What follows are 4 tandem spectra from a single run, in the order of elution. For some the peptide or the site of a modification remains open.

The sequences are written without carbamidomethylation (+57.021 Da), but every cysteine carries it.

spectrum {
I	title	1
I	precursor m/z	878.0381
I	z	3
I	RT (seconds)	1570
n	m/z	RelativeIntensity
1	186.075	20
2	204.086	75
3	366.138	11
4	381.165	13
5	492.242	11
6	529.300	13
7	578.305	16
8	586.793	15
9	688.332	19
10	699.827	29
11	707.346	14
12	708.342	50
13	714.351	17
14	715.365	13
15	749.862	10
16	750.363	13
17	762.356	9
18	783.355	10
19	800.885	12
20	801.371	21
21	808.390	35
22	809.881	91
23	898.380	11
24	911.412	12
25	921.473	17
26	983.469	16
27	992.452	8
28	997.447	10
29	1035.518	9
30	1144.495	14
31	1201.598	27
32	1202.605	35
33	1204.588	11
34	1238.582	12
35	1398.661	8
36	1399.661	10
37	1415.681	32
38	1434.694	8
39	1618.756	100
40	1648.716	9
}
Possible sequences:
  WGHN(HexNAc2Hex5)ITEFQQR [0.90]
PTMs: an N-glycan of composition HexNAc2Hex5 on N4 | Share of listed intensity explained: 60% | Measured neutral mass: 2631.092 Da
Fragment matches: Y1 = 1618.76, Y1++ = 809.88, HexNAc = 204.09, Y0++ = 708.34, y6 = 808.39, Y0 = 1415.68, HexNAc-H2O = 186.08, y7 = 921.47, y4 = 578.31, y9++ = 586.79, y5 = 707.35, b3 = 381.17, Y2++ = 911.41, HexHexNAc = 366.14, y8 = 1035.52, Y3++ = 992.45

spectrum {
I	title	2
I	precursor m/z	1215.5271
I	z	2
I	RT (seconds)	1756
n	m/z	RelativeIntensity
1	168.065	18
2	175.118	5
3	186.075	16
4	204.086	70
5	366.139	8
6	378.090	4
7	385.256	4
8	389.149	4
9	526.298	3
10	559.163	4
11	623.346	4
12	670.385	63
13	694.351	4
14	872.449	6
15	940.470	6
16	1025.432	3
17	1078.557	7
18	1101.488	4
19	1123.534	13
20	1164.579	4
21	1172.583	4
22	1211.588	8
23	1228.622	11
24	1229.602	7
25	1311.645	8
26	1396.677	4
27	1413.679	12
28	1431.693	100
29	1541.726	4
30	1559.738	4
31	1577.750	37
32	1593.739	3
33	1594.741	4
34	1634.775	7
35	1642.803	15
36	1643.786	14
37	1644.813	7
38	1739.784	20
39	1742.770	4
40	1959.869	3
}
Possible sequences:
  EN(HexNAc2Hex4Fuc1)ISDPTSPLR with an M+1 precursor [0.90]
PTMs: an N-glycan of composition HexNAc2Hex4Fuc1 on N2 | Share of listed intensity explained: 65% | Measured neutral mass: 2429.040 Da (M+1 peak)
Fragment matches: Y1 = 1431.69, HexNAc = 204.09, y6 = 670.39, Y1+Fuc = 1577.75, HexNAc-2H2O = 168.07, HexNAc-H2O = 186.08, Y0 = 1228.62, HexHexNAc = 366.14, Y2 = 1634.78, y8 = 872.45, y1 = 175.12, y3 = 385.26

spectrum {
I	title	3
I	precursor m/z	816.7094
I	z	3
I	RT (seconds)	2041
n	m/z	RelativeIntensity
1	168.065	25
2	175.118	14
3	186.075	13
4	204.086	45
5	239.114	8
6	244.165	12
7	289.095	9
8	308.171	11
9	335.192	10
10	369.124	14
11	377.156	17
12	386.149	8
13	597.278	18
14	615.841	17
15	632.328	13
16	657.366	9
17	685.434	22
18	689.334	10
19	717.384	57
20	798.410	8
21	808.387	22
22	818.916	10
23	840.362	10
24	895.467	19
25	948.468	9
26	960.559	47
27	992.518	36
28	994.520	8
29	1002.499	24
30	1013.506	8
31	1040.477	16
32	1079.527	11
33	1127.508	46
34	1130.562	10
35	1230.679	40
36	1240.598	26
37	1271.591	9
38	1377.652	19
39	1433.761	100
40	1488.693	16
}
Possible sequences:
  LGHIN(HexNAc2Hex5)FTISTK with an M+1 precursor [0.90]
PTMs: an N-glycan of composition HexNAc2Hex5 on N5 | Share of listed intensity explained: 40% | Measured neutral mass: 2447.106 Da (M+1 peak)
Fragment matches: Y1 = 1433.76, Y1++ = 717.38, HexNAc = 204.09, Y0 = 1230.68, HexNAc-2H2O = 168.07, Y0++ = 615.84, HexNAc-H2O = 186.08, b3 = 308.17, y3 = 335.19, Y2++ = 818.92

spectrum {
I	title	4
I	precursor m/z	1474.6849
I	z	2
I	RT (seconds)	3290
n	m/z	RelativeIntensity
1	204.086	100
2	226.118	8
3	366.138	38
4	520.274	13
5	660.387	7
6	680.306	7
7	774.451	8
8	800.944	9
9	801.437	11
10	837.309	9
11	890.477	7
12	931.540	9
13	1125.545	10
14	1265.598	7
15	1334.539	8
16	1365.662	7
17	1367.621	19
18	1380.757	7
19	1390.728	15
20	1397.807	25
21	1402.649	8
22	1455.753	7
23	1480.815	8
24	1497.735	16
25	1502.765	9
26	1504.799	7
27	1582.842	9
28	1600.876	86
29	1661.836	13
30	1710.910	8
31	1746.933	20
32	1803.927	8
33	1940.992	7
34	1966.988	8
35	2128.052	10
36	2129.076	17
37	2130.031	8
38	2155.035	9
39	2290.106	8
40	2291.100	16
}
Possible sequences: none found
Measured neutral mass: 2947.355 Da

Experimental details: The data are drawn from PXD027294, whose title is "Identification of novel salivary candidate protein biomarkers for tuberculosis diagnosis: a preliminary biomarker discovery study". Organism(s): Homo sapiens. Conditions of this sample: material: saliva. Proteins were digested with trypsin. Note that the data were acquired on Q Exactive with HCD fragmentation.